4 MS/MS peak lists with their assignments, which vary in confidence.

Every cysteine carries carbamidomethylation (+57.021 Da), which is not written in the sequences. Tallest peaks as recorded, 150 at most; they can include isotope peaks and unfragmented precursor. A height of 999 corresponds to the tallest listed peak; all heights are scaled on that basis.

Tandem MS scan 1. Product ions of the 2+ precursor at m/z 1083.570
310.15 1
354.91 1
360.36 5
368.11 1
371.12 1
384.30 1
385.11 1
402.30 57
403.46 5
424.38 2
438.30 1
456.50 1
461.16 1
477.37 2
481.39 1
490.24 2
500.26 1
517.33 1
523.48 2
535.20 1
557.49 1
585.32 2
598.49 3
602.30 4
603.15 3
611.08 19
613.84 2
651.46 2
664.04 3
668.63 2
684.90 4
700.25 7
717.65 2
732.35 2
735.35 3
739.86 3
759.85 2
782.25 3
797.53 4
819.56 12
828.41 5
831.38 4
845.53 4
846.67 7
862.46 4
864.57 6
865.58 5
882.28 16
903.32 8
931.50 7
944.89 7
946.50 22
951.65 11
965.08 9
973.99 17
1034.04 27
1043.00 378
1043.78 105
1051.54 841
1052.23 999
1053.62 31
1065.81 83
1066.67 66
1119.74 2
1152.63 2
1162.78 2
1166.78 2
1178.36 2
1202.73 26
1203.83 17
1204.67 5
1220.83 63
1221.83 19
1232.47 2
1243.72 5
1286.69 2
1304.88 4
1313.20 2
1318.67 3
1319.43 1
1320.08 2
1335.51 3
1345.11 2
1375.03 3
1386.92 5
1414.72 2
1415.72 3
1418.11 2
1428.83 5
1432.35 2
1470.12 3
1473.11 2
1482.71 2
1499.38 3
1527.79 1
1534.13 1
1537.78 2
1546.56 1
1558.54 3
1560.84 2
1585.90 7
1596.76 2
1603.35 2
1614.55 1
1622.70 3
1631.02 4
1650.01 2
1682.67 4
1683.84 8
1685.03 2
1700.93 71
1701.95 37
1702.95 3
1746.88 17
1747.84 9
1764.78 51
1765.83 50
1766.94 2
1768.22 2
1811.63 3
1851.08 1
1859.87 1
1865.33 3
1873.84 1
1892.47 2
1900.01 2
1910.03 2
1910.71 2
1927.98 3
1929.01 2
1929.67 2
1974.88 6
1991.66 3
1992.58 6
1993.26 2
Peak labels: 402.30 -> y3; 403.46 -> y3 M+1; 946.50 -> b8; 1202.73 -> y10-H2O; 1203.83 -> y10-H2O M+1; 1220.83 -> y10; 1221.83 -> y10 M+1; 1764.78 -> b15; 1765.83 -> b15 M+1
Likeliest peptide: LTM[Oxidation]QNLNDRLASYLDKVR, 0.55

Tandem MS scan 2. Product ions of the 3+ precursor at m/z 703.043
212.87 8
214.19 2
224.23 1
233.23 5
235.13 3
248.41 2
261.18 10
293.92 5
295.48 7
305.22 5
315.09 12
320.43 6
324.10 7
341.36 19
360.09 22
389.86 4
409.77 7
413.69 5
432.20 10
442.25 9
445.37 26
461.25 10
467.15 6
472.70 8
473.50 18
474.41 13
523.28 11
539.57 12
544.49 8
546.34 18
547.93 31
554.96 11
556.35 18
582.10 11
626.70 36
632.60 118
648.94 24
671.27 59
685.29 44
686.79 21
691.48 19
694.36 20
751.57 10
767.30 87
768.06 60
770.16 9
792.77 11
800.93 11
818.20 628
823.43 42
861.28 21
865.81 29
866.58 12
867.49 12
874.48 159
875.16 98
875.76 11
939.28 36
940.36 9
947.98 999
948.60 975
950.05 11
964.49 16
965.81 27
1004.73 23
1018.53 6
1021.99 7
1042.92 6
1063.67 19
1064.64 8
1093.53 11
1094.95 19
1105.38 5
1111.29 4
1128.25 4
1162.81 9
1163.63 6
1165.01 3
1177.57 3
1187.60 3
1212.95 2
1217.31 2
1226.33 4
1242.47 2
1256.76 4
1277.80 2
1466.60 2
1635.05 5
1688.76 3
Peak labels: 360.09 -> b3; 445.37 -> a4; 547.93 -> y10++; 632.60 -> y16+++; 685.29 -> b6-H2O; 767.30 -> y13++; 818.20 -> y14++; 874.48 -> y15++; 947.98 -> y16++; 1004.73 -> y17++
Likeliest peptide: VIFITEYM[Oxidation]SSGSLKQFLK, 0.90

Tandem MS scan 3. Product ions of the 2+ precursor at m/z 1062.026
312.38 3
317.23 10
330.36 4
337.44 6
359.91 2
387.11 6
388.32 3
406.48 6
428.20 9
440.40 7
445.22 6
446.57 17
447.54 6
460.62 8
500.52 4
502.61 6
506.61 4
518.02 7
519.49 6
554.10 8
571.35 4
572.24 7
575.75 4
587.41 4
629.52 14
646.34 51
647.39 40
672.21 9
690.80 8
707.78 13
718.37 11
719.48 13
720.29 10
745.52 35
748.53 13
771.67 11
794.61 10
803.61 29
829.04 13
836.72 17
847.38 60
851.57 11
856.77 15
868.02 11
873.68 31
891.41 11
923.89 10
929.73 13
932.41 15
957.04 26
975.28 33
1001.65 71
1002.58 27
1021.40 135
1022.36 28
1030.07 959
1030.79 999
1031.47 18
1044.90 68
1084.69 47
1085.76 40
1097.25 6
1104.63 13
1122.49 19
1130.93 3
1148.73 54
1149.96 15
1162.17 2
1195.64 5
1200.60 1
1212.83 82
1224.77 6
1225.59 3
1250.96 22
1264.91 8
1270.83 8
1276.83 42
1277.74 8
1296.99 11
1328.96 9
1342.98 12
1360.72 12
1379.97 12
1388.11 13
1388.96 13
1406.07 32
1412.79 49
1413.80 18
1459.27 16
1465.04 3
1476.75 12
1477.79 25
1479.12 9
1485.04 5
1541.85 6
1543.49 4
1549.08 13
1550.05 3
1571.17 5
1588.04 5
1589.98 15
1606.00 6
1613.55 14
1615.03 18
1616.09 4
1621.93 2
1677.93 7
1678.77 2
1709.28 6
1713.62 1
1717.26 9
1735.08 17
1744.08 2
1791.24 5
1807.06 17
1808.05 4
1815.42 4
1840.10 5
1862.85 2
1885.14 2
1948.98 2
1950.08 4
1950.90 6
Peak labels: 646.34 -> y6; 745.52 -> y7; 803.61 -> y14++; 847.38 -> b7; 873.68 -> y8; 1001.65 -> y9; 1002.58 -> y9 M+1; 1148.73 -> y10; 1250.96 -> b10; 1276.83 -> y11; 1277.74 -> y11 M+1; 1406.07 -> y12; 1477.79 -> b12
Likeliest peptide: FLQEEAEKM[Oxidation]KQVAEEAAR, 0.99

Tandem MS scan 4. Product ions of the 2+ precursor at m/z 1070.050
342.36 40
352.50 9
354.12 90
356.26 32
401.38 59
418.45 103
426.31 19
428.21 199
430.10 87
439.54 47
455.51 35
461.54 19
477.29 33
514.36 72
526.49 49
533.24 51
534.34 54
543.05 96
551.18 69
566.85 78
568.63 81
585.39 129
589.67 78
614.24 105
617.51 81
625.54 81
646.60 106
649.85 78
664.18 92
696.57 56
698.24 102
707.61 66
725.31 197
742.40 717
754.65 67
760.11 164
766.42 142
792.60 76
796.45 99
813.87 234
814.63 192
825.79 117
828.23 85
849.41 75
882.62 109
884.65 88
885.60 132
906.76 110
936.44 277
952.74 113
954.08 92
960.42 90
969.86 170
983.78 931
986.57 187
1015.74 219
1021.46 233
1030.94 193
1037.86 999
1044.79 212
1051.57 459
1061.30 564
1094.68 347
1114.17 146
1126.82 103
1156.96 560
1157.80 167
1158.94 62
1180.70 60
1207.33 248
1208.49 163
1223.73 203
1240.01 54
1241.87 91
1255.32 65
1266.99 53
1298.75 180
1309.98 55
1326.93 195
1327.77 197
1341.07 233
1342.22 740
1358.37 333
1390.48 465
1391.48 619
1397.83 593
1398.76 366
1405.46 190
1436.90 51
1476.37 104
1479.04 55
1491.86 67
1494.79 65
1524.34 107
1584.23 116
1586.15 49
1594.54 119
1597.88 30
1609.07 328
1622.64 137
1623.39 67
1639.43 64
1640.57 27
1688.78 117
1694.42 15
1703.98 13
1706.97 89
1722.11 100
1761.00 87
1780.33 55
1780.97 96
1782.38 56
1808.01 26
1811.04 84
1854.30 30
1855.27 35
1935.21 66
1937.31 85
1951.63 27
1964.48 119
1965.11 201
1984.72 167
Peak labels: 401.38 -> y4-NH3; 418.45 -> y4; 664.18 -> b12++; 725.31 -> b7-NH3 or y8-NH3; 742.40 -> y8 or b7; 792.60 -> y15++; 796.45 -> y9-NH3; 828.23 -> y16++; 884.65 -> y10; 983.78 -> y11; 1061.30 -> precursor-H2O++; 1156.96 -> b10; 1157.80 -> b10 M+1; 1223.73 -> y13-H2O; 1241.87 -> y13; 1326.93 -> b12; 1327.77 -> b12 M+1; 1397.83 -> y14; 1398.76 -> y14 M+1; 1494.79 -> b14; 1703.98 -> b17-H2O; 1722.11 -> b17; 1761.00 -> b18-H2O; 1808.01 -> a19; 1965.11 -> b20
Likeliest peptide: AVVSQAWREEVAAPGAVGGER, 0.99

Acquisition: Species sampled: Homo sapiens. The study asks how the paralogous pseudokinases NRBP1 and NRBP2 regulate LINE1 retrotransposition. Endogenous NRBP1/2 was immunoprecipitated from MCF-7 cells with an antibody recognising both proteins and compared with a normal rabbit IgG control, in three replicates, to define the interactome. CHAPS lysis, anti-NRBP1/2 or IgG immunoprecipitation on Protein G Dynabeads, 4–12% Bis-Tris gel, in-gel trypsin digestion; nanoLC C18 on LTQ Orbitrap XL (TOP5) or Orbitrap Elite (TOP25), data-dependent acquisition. Protease used: trypsin. Fragment tolerance: 0.5 m/z.